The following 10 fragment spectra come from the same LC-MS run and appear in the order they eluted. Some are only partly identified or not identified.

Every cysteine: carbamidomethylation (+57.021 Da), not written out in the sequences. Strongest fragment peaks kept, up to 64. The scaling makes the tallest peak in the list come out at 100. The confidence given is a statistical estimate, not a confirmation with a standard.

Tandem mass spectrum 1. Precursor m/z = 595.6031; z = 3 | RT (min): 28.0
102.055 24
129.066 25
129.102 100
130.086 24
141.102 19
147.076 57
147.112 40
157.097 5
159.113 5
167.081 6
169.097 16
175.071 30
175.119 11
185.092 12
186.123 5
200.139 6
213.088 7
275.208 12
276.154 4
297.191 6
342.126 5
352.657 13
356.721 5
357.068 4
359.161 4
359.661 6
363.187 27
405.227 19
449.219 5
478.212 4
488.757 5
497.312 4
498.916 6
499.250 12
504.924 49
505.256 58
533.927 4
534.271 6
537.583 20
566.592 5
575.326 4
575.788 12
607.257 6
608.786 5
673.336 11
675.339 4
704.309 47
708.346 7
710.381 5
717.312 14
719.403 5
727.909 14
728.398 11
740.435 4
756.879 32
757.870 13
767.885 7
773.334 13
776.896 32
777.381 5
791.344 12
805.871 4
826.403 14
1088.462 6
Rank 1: SSPAKKES[Phospho]VSPEDSEK (likely); else SSPAKKESVS[Phospho]PEDSEK (long shot)
The peaks do not settle the modification site.
Protein's organism: Homo sapiens
Identified fragments (best match):
102.055 24 Imm-E
129.066 25 unassigned
129.102 100 y1-H2O
130.086 24 y1-NH3
141.102 19 unassigned
147.076 57 a2
147.112 40 y1
157.097 5 unassigned
159.113 5 unassigned
167.081 6 unassigned
169.097 16 unassigned
175.071 30 b2
175.119 11 unassigned
185.092 12 unassigned
186.123 5 unassigned
200.139 6 unassigned
213.088 7 unassigned
275.208 12 unassigned
276.154 4 y2
297.191 6 internal PAK
342.126 5 internal PED
352.657 13 y6 2+
356.721 5 unassigned
357.068 4 unassigned
359.161 4 unassigned
359.661 6 unassigned
363.187 27 y3
405.227 19 unassigned
449.219 5 unassigned
478.212 4 y4
488.757 5 unassigned
497.312 4 unassigned
498.916 6 unassigned
499.250 12 unassigned
504.924 49 unassigned
505.256 58 unassigned
533.927 4 unassigned
534.271 6 unassigned
537.583 20 y14 3+
566.592 5 y15 3+
575.326 4 unassigned
575.788 12 unassigned
607.257 6 y5
608.786 5 y11-H3PO4 2+
673.336 11 unassigned
675.339 4 unassigned
704.309 47 y6
708.346 7 y13-H3PO4 2+
710.381 5 b7-H2O
717.312 14 unassigned
719.403 5 unassigned
727.909 14 unassigned
728.398 11 b7
740.435 4 unassigned
756.879 32 y14-H3PO4 2+
757.870 13 unassigned
767.885 7 unassigned
773.334 13 y7-H2O
776.896 32 unassigned
777.381 5 unassigned
791.344 12 y7
805.871 4 y14 2+
826.403 14 unassigned
1088.462 6 y10-H3PO4

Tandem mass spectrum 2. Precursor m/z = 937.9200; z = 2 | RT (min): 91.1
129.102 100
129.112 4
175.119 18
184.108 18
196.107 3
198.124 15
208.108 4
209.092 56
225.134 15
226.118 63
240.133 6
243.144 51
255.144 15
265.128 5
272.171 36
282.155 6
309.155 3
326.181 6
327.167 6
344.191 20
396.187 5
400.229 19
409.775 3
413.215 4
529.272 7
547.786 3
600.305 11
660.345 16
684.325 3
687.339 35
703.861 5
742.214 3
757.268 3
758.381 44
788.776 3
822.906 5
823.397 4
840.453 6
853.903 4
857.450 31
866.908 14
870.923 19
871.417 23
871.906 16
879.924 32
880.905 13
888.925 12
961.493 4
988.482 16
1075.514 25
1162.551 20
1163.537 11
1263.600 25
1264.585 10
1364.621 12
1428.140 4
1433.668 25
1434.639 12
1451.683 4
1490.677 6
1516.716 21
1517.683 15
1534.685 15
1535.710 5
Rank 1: NKTS[Phospho]TTSSMVASAEQPR (very likely); else NKTST[Phospho]TSSMVASAEQPR (long shot)
The peaks do not settle the modification site.
Backbone bonds with an ion: 15 of 16
Identified fragments (best match):
129.102 100 unassigned
129.112 4 Imm-R
175.119 18 y1
184.108 18 unassigned
196.107 3 unassigned
198.124 15 unassigned
208.108 4 unassigned
209.092 56 unassigned
225.134 15 b2-H2O
226.118 63 b2-NH3
240.133 6 unassigned
243.144 51 b2
255.144 15 y2-NH3
265.128 5 unassigned
272.171 36 y2
282.155 6 unassigned
309.155 3 unassigned
326.181 6 b3-H2O
327.167 6 b3-NH3
344.191 20 b3
396.187 5 unassigned
400.229 19 y3
409.775 3 unassigned
413.215 4 b4-H3PO4
529.272 7 y4
547.786 3 unassigned
600.305 11 y5
660.345 16 unassigned
684.325 3 unassigned
687.339 35 y6
703.861 5 unassigned
742.214 3 unassigned
757.268 3 unassigned
758.381 44 y7
788.776 3 unassigned
822.906 5 unassigned
823.397 4 unassigned
840.453 6 unassigned
853.903 4 unassigned
857.450 31 y8
866.908 14 unassigned
870.923 19 unassigned
871.417 23 unassigned
871.906 16 unassigned
879.924 32 unassigned
880.905 13 y16 2+
888.925 12 parent-H3PO4 2+
961.493 4 unassigned
988.482 16 y9
1075.514 25 y10
1162.551 20 y11
1163.537 11 unassigned
1263.600 25 y12
1264.585 10 unassigned
1364.621 12 unassigned
1428.140 4 unassigned
1433.668 25 y14-H3PO4
1434.639 12 unassigned
1451.683 4 unassigned
1490.677 6 unassigned
1516.716 21 unassigned
1517.683 15 unassigned
1534.685 15 unassigned
1535.710 5 unassigned

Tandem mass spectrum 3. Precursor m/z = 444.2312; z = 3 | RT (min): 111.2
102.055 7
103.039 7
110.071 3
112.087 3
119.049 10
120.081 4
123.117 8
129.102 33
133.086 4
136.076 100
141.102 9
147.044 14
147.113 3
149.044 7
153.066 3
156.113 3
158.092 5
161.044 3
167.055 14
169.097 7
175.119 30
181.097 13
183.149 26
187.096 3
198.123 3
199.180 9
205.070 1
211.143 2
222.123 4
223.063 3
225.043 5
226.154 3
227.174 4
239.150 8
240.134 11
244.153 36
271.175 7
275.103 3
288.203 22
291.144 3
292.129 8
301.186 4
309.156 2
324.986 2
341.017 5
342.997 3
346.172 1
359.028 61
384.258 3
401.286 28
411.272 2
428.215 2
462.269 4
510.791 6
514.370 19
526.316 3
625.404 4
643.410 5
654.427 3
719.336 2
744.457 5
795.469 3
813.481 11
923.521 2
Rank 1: YQKS[Phospho]TELLIR (very likely)
Backbone bonds with an ion: 7 of 9
Identified fragments:
102.055 7 Imm-E
103.039 7 unassigned
110.071 3 unassigned
112.087 3 Imm-R-NH3
119.049 10 unassigned
120.081 4 unassigned
123.117 8 unassigned
129.102 33 unassigned
133.086 4 unassigned
136.076 100 Imm-Y
141.102 9 unassigned
147.044 14 unassigned
147.113 3 unassigned
149.044 7 unassigned
153.066 3 unassigned
156.113 3 unassigned
158.092 5 y1-NH3
161.044 3 unassigned
167.055 14 unassigned
169.097 7 unassigned
175.119 30 y1
181.097 13 unassigned
183.149 26 unassigned
187.096 3 unassigned
198.123 3 unassigned
199.180 9 unassigned
205.070 1 unassigned
211.143 2 unassigned
222.123 4 unassigned
223.063 3 unassigned
225.043 5 unassigned
226.154 3 unassigned
227.174 4 unassigned
239.150 8 unassigned
240.134 11 unassigned
244.153 36 unassigned
271.175 7 y2-NH3
275.103 3 b2-NH3
288.203 22 y2
291.144 3 unassigned
292.129 8 b2
301.186 4 unassigned
309.156 2 unassigned
324.986 2 unassigned
341.017 5 unassigned
342.997 3 unassigned
346.172 1 unassigned
359.028 61 unassigned
384.258 3 y3-NH3
401.286 28 y3
411.272 2 unassigned
428.215 2 unassigned
462.269 4 unassigned
510.791 6 unassigned
514.370 19 y4
526.316 3 unassigned
625.404 4 y5-H2O
643.410 5 y5
654.427 3 unassigned
719.336 2 b6-H3PO4
744.457 5 y6
795.469 3 unassigned
813.481 11 y7-H3PO4
923.521 2 unassigned

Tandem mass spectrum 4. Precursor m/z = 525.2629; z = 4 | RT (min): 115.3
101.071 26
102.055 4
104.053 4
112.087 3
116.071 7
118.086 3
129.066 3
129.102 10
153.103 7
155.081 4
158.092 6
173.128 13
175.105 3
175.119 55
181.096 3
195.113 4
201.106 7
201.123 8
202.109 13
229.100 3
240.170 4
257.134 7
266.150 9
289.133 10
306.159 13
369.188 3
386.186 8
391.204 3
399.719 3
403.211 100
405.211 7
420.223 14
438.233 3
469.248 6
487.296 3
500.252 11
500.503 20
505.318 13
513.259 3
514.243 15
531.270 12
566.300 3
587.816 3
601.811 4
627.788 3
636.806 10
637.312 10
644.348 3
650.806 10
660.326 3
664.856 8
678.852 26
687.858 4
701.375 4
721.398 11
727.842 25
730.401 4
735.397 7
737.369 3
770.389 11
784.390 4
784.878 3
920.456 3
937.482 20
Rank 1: ISPEERRS[Phospho]PPAPGLQPMR (very likely); else IS[Phospho]PEERRSPPAPGLQPMR (long shot)
The peaks do not settle the modification site.
Backbone bonds with an ion: 8 of 17
Protein's organism: Homo sapiens
Identified fragments (best match):
101.071 26 Imm-Q
102.055 4 Imm-E
104.053 4 Imm-M
112.087 3 Imm-R-NH3
116.071 7 unassigned
118.086 3 unassigned
129.066 3 unassigned
129.102 10 unassigned
153.103 7 unassigned
155.081 4 internal PG
158.092 6 y1-NH3
173.128 13 a2
175.105 3 unassigned
175.119 55 y1
181.096 3 unassigned
195.113 4 internal PP
201.106 7 internal PM-CO
201.123 8 b2
202.109 13 y3 2+
229.100 3 internal PM
240.170 4 unassigned
257.134 7 unassigned
266.150 9 internal PPA
289.133 10 y2-NH3
306.159 13 y2
369.188 3 unassigned
386.186 8 y3-NH3
391.204 3 y7-NH3 2+
399.719 3 y7 2+
403.211 100 y3
405.211 7 unassigned
420.223 14 internal PPAPG
438.233 3 unassigned
469.248 6 b8-H3PO4 2+
487.296 3 unassigned
500.252 11 unassigned
500.503 20 unassigned
505.318 13 unassigned
513.259 3 y4-H2O
514.243 15 y4-NH3
531.270 12 y4
566.300 3 b10-H3PO4 2+
587.816 3 unassigned
601.811 4 b11-H3PO4 2+
627.788 3 unassigned
636.806 10 unassigned
637.312 10 unassigned
644.348 3 y5
650.806 10 b11 2+
660.326 3 unassigned
664.856 8 unassigned
678.852 26 b13-H3PO4 2+
687.858 4 unassigned
701.375 4 y6
721.398 11 unassigned
727.842 25 b13 2+
730.401 4 unassigned
735.397 7 b14-H3PO4 2+
737.369 3 unassigned
770.389 11 unassigned
784.390 4 b14 2+
784.878 3 unassigned
920.456 3 unassigned
937.482 20 b8-H3PO4

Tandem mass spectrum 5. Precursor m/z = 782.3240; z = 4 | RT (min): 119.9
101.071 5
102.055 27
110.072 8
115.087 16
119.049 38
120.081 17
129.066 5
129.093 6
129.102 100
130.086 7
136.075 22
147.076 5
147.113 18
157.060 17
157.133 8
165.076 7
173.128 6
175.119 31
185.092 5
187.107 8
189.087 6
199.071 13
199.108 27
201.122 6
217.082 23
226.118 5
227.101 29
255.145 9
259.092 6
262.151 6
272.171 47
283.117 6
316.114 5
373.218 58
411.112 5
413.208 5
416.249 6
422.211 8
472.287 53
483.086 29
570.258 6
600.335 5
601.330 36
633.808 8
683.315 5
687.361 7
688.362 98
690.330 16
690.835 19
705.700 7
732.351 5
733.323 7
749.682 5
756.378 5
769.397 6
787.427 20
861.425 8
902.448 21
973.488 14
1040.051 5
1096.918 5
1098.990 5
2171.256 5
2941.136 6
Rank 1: KVTSPSSSSS[Phospho]SSSSDSESDDEADVSEVTPR (long shot); else KVTSPSSSSSS[Phospho]SSSDSESDDEADVSEVTPR (long shot); else KVTSPSSSSSSS[Phospho]SSDSESDDEADVSEVTPR (long shot); else KVTSPSSSSSSSS[Phospho]SDSESDDEADVSEVTPR (long shot)
The peaks do not settle the modification site.
Identified fragments (best match):
101.071 5 unassigned
102.055 27 Imm-E
110.072 8 unassigned
115.087 16 unassigned
119.049 38 unassigned
120.081 17 unassigned
129.066 5 unassigned
129.093 6 unassigned
129.102 100 unassigned
130.086 7 unassigned
136.075 22 unassigned
147.076 5 unassigned
147.113 18 unassigned
157.060 17 unassigned
157.133 8 unassigned
165.076 7 unassigned
173.128 6 internal VT-CO
175.119 31 y1
185.092 5 internal SP
187.107 8 internal VS
189.087 6 internal TS
199.071 13 internal SE-H2O
199.108 27 internal TP
201.122 6 internal VT
217.082 23 internal SE
226.118 5 unassigned
227.101 29 unassigned
255.145 9 y2-NH3
259.092 6 unassigned
262.151 6 unassigned
272.171 47 y2
283.117 6 unassigned
316.114 5 internal DEA
373.218 58 y3
411.112 5 unassigned
413.208 5 unassigned
416.249 6 b4
422.211 8 b9-H2O 2+
472.287 53 y4
483.086 29 unassigned
570.258 6 unassigned
600.335 5 b6
601.330 36 y5
633.808 8 unassigned
683.315 5 unassigned
687.361 7 b7
688.362 98 y6
690.330 16 unassigned
690.835 19 unassigned
705.700 7 unassigned
732.351 5 unassigned
733.323 7 unassigned
749.682 5 unassigned
756.378 5 b8-H2O
769.397 6 unassigned
787.427 20 y7
861.425 8 b9
902.448 21 y8
973.488 14 y9
1040.051 5 unassigned
1096.918 5 unassigned
1098.990 5 unassigned
2171.256 5 unassigned
2941.136 6 unassigned

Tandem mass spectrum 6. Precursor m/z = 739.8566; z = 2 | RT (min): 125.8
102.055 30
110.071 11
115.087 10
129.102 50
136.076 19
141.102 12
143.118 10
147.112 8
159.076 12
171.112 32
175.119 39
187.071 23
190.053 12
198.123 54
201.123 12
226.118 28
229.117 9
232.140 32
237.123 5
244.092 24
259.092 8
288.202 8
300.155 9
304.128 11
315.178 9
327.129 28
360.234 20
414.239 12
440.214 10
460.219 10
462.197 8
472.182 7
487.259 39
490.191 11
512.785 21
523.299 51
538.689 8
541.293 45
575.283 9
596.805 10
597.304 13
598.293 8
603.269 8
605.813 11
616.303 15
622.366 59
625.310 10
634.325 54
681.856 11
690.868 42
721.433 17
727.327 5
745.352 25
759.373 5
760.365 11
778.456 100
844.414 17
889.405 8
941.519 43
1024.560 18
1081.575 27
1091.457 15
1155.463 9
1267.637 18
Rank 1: IGEGT[Phospho]YGVVYKGR (near certain)
Backbone bonds with an ion: 10 of 12
Protein's organism: Homo sapiens
Identified fragments:
102.055 30 Imm-E
110.071 11 unassigned
115.087 10 unassigned
129.102 50 unassigned
136.076 19 Imm-Y
141.102 12 unassigned
143.118 10 a2
147.112 8 unassigned
159.076 12 internal GE-CO
171.112 32 b2
175.119 39 y1
187.071 23 internal GE
190.053 12 unassigned
198.123 54 unassigned
201.123 12 unassigned
226.118 28 unassigned
229.117 9 unassigned
232.140 32 y2
237.123 5 unassigned
244.092 24 internal GEG
259.092 8 unassigned
288.202 8 unassigned
300.155 9 b3
304.128 11 unassigned
315.178 9 unassigned
327.129 28 unassigned
360.234 20 y3
414.239 12 unassigned
440.214 10 b5-H3PO4
460.219 10 unassigned
462.197 8 unassigned
472.182 7 unassigned
487.259 39 unassigned
490.191 11 unassigned
512.785 21 y9-H3PO4 2+
523.299 51 y4
538.689 8 unassigned
541.293 45 y10-H3PO4 2+
575.283 9 unassigned
596.805 10 unassigned
597.304 13 unassigned
598.293 8 unassigned
603.269 8 unassigned
605.813 11 y11-H3PO4 2+
616.303 15 unassigned
622.366 59 y5
625.310 10 unassigned
634.325 54 y12-H3PO4 2+
681.856 11 unassigned
690.868 42 parent-H3PO4 2+
721.433 17 y6
727.327 5 unassigned
745.352 25 unassigned
759.373 5 b8-H3PO4
760.365 11 unassigned
778.456 100 y7
844.414 17 unassigned
889.405 8 unassigned
941.519 43 y8
1024.560 18 y9-H3PO4
1081.575 27 y10-H3PO4
1091.457 15 unassigned
1155.463 9 unassigned
1267.637 18 y12-H3PO4

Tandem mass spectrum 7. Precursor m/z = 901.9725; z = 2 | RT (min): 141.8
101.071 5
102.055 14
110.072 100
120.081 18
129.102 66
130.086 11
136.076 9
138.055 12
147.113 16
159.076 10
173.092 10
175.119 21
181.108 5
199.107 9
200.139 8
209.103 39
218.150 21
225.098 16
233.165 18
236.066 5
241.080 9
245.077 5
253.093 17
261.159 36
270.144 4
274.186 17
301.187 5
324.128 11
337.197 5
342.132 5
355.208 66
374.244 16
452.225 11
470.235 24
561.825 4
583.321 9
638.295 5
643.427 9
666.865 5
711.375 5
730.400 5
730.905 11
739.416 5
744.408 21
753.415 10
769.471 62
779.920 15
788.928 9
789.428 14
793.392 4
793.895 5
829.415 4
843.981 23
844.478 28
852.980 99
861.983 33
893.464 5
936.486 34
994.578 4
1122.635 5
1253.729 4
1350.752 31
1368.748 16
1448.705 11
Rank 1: LFIIRGS[Phospho]PQQIDHAK (near certain)
Backbone bonds with an ion: 10 of 14
Protein's organism: Homo sapiens
Identified fragments:
101.071 5 Imm-Q
102.055 14 unassigned
110.072 100 Imm-H
120.081 18 Imm-F
129.102 66 y1-H2O
130.086 11 y1-NH3
136.076 9 unassigned
138.055 12 unassigned
147.113 16 y1
159.076 10 unassigned
173.092 10 unassigned
175.119 21 unassigned
181.108 5 internal HA-CO
199.107 9 unassigned
200.139 8 y2-H2O
209.103 39 internal HA
218.150 21 y2
225.098 16 internal DH-CO
233.165 18 a2
236.066 5 unassigned
241.080 9 unassigned
245.077 5 unassigned
253.093 17 internal DH
261.159 36 b2
270.144 4 unassigned
274.186 17 unassigned
301.187 5 unassigned
324.128 11 internal DHA
337.197 5 y3-H2O
342.132 5 unassigned
355.208 66 y3
374.244 16 b3
452.225 11 y4-H2O
470.235 24 y4
561.825 4 b10-H3PO4 2+
583.321 9 y5
638.295 5 unassigned
643.427 9 b5
666.865 5 unassigned
711.375 5 y6
730.400 5 unassigned
730.905 11 unassigned
739.416 5 unassigned
744.408 21 b13-H3PO4 2+
753.415 10 unassigned
769.471 62 b7-H3PO4
779.920 15 b14-H3PO4 2+
788.928 9 unassigned
789.428 14 unassigned
793.392 4 b13 2+
793.895 5 b13 2+ isotope
829.415 4 unassigned
843.981 23 unassigned
844.478 28 unassigned
852.980 99 parent-H3PO4 2+
861.983 33 unassigned
893.464 5 unassigned
936.486 34 y8
994.578 4 b9-H3PO4
1122.635 5 b10-H3PO4
1253.729 4 unassigned
1350.752 31 b12-H3PO4
1368.748 16 unassigned
1448.705 11 unassigned

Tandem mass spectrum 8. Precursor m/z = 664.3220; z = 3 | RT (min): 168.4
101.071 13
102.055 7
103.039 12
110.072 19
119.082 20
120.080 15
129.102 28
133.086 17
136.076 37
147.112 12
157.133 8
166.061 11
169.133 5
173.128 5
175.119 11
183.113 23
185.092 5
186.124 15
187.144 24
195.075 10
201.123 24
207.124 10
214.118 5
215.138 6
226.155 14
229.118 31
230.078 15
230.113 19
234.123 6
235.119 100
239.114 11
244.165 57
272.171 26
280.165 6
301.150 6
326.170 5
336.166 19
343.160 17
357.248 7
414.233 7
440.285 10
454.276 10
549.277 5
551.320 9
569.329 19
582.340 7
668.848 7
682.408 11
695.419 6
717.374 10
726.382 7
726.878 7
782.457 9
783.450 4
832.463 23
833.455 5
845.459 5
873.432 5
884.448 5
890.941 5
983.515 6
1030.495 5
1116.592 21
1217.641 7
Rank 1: LDNVPHTPSSYIET[Phospho]LPK (very likely); else LDNVPHTPS[Phospho]SYIETLPK (long shot)
The peaks do not settle the modification site.
Backbone bonds with an ion: 5 of 16
Protein's organism: Homo sapiens
Identified fragments (best match):
101.071 13 unassigned
102.055 7 Imm-E
103.039 12 unassigned
110.072 19 Imm-H
119.082 20 unassigned
120.080 15 unassigned
129.102 28 y1-H2O
133.086 17 unassigned
136.076 37 Imm-Y
147.112 12 y1
157.133 8 unassigned
166.061 11 unassigned
169.133 5 unassigned
173.128 5 unassigned
175.119 11 unassigned
183.113 23 unassigned
185.092 5 unassigned
186.124 15 unassigned
187.144 24 unassigned
195.075 10 unassigned
201.123 24 a2
207.124 10 unassigned
214.118 5 unassigned
215.138 6 unassigned
226.155 14 y2-H2O
229.118 31 b2
230.078 15 unassigned
230.113 19 unassigned
234.123 6 unassigned
235.119 100 unassigned
239.114 11 unassigned
244.165 57 y2
272.171 26 unassigned
280.165 6 unassigned
301.150 6 unassigned
326.170 5 unassigned
336.166 19 internal PHT
343.160 17 b3
357.248 7 y3
414.233 7 unassigned
440.285 10 y4-H3PO4
454.276 10 unassigned
549.277 5 unassigned
551.320 9 unassigned
569.329 19 y5-H3PO4
582.340 7 unassigned
668.848 7 unassigned
682.408 11 y6-H3PO4
695.419 6 unassigned
717.374 10 unassigned
726.382 7 y13-H3PO4 2+
726.878 7 y13-H3PO4 2+ isotope
782.457 9 unassigned
783.450 4 unassigned
832.463 23 unassigned
833.455 5 unassigned
845.459 5 unassigned
873.432 5 unassigned
884.448 5 unassigned
890.941 5 unassigned
983.515 6 unassigned
1030.495 5 unassigned
1116.592 21 y10-H3PO4
1217.641 7 y11-H3PO4

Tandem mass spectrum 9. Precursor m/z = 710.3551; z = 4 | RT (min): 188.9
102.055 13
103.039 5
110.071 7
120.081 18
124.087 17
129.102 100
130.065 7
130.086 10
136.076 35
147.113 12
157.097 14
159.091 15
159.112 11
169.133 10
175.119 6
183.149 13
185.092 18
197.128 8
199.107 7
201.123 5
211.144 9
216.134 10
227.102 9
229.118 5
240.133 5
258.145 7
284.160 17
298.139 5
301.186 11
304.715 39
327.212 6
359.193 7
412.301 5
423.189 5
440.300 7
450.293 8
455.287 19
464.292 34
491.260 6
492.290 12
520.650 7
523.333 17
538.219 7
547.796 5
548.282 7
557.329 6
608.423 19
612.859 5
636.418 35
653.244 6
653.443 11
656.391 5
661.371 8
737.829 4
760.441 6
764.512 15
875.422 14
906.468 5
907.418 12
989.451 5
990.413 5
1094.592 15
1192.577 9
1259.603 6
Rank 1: RGILT[Phospho]LKYPIEHGIITNWDDM[Oxidation]EK (near certain)
Backbone bonds with an ion: 8 of 22
Identified fragments:
102.055 13 Imm-E
103.039 5 unassigned
110.071 7 Imm-H
120.081 18 unassigned
124.087 17 unassigned
129.102 100 y1-H2O
130.065 7 unassigned
130.086 10 y1-NH3
136.076 35 Imm-Y
147.113 12 y1
157.097 14 unassigned
159.091 15 Imm-W
159.112 11 unassigned
169.133 10 unassigned
175.119 6 unassigned
183.149 13 unassigned
185.092 18 unassigned
197.128 8 unassigned
199.107 7 unassigned
201.123 5 unassigned
211.144 9 unassigned
216.134 10 unassigned
227.102 9 unassigned
229.118 5 unassigned
240.133 5 unassigned
258.145 7 y2-H2O
284.160 17 unassigned
298.139 5 unassigned
301.186 11 unassigned
304.715 39 unassigned
327.212 6 b3
359.193 7 b6-NH3 2+
412.301 5 a4
423.189 5 y3
440.300 7 b4
450.293 8 unassigned
455.287 19 unassigned
464.292 34 b8-H3PO4 2+
491.260 6 unassigned
492.290 12 unassigned
520.650 7 unassigned
523.333 17 b5-H3PO4
538.219 7 y4
547.796 5 unassigned
548.282 7 unassigned
557.329 6 unassigned
608.423 19 unassigned
612.859 5 unassigned
636.418 35 b6-H3PO4
653.244 6 y5
653.443 11 unassigned
656.391 5 unassigned
661.371 8 unassigned
737.829 4 y12 2+
760.441 6 unassigned
764.512 15 b7-H3PO4
875.422 14 y15-CH4SO 2+
906.468 5 unassigned
907.418 12 y15 2+
989.451 5 unassigned
990.413 5 y8-CH4SO
1094.592 15 unassigned
1192.577 9 unassigned
1259.603 6 unassigned

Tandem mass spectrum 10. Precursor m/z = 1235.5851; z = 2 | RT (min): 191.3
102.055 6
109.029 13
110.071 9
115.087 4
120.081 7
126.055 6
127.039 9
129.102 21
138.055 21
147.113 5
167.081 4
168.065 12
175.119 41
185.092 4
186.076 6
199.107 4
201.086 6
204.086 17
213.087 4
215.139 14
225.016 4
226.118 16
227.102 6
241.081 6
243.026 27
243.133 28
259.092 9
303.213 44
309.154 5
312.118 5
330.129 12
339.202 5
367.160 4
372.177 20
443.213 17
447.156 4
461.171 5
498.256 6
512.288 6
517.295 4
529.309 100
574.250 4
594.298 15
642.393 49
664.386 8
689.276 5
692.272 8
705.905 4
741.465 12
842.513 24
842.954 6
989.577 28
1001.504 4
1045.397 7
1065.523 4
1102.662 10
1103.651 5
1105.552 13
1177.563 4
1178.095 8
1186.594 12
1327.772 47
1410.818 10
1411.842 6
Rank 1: IEEAMDGSET[Phospho]PQLFTVLPEKR (near certain)
Backbone bonds with an ion: 14 of 20
Protein's organism: Homo sapiens
Identified fragments:
102.055 6 Imm-E
109.029 13 unassigned
110.071 9 unassigned
115.087 4 unassigned
120.081 7 Imm-F
126.055 6 unassigned
127.039 9 unassigned
129.102 21 unassigned
138.055 21 unassigned
147.113 5 unassigned
167.081 4 unassigned
168.065 12 unassigned
175.119 41 y1
185.092 4 unassigned
186.076 6 unassigned
199.107 4 internal PE-CO
201.086 6 internal EA
204.086 17 unassigned
213.087 4 unassigned
215.139 14 a2
225.016 4 unassigned
226.118 16 internal PQ
227.102 6 internal PE
241.081 6 internal EE-H2O
243.026 27 unassigned
243.133 28 b2
259.092 9 internal EE
303.213 44 y2
309.154 5 unassigned
312.118 5 internal EEA-H2O
330.129 12 internal EEA
339.202 5 internal PQL
367.160 4 unassigned
372.177 20 b3
443.213 17 b4
447.156 4 internal EAMD
461.171 5 internal EEAM
498.256 6 unassigned
512.288 6 unassigned
517.295 4 unassigned
529.309 100 y4
574.250 4 b5
594.298 15 unassigned
642.393 49 y5
664.386 8 y11 2+
689.276 5 b6
692.272 8 unassigned
705.905 4 y12-H3PO4 2+
741.465 12 y6
842.513 24 y7
842.954 6 unassigned
989.577 28 y8
1001.504 4 unassigned
1045.397 7 unassigned
1065.523 4 y19-H3PO4 2+
1102.662 10 y9
1103.651 5 unassigned
1105.552 13 unassigned
1177.563 4 unassigned
1178.095 8 unassigned
1186.594 12 parent-H3PO4 2+
1327.772 47 y11
1410.818 10 y12-H3PO4
1411.842 6 unassigned

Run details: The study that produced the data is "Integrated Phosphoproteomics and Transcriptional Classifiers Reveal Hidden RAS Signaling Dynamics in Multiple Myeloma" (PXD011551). organism=Homo sapiens. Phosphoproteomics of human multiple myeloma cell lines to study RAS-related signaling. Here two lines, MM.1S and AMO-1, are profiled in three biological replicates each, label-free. Sample details: health: multiple myeloma; strain: AMO-1; extract: phosphopeptide enrichment (Fe3+-IMAC). The peptides result from digestion with trypsin. Instrument = Q Exactive Plus; fragmentation = HCD.